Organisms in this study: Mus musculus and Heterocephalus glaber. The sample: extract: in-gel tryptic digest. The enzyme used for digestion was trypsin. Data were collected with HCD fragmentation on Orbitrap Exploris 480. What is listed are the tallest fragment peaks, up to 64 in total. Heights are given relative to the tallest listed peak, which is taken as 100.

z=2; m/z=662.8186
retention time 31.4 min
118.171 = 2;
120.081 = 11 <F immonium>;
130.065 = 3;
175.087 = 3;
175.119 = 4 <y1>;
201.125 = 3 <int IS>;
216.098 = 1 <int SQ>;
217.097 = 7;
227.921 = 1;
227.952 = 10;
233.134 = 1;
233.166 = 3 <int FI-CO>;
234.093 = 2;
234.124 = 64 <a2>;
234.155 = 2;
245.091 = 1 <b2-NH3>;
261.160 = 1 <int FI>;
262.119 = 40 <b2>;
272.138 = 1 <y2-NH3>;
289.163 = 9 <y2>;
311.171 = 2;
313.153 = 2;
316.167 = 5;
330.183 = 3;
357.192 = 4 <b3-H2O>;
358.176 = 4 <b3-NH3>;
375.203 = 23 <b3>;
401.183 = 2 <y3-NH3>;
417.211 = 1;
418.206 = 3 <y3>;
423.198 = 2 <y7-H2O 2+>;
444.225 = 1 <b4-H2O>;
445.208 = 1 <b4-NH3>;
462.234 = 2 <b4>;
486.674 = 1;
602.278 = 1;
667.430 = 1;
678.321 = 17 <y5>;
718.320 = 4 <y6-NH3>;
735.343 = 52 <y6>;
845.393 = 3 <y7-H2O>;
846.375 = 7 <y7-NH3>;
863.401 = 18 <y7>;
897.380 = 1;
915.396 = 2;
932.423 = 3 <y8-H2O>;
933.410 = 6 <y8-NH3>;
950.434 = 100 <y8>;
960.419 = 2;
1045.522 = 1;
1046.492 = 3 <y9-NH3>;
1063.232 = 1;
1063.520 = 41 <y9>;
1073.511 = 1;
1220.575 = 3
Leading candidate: NFISQGPYENR (confidence 99%)
Modified residues: none
Elemental formula: C58H85N17O19
Calculated mass: 1323.6208 Da
Mass error: +1.4 ppm
Explained intensity: 89%
Cleavages seen: 8 of 10
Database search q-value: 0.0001